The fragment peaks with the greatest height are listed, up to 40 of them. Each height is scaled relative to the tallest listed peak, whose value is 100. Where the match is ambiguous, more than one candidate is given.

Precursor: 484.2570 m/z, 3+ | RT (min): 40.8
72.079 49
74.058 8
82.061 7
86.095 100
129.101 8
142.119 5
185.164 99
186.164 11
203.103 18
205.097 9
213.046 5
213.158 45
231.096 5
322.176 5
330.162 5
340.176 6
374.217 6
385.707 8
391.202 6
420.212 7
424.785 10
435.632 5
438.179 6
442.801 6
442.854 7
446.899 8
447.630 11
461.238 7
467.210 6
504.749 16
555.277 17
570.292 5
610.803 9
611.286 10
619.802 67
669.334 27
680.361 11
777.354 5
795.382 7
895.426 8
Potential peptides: {"LVETLTDNDFRK": 0.90}
Elemental formula: C63H103N17O22; Error: +1.9 ppm; Explained intensity: 75%; Neutral mass: 1449.749 Da
Fragment ions: Imm-L/I (86.095), a2 (185.164), y10(2+) (619.802), Imm-V (72.079), b2 (213.158), y11(2+) (669.334), internal ET-28 (203.103), y9(2+) (555.277), y8(2+) (504.749), y10-17(2+) (611.286), y10-18(2+) (610.803), y7 (895.426), y1-18 (129.101), y5(2+) (340.176), y6-17 (777.354), internal ET (231.096), internal VET (330.162)

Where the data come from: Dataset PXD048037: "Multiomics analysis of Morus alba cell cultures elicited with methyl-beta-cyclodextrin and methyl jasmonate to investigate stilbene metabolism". The biological source of the sample is Morus alba. Recorded for this sample: material: suspension culture cells; extract: total protein, phenol extraction, tryptic digest; time: 72 h. The protease used was trypsin. How were the spectra acquired? On 6550 iFunnel Q-TOF LC/MS, using CID.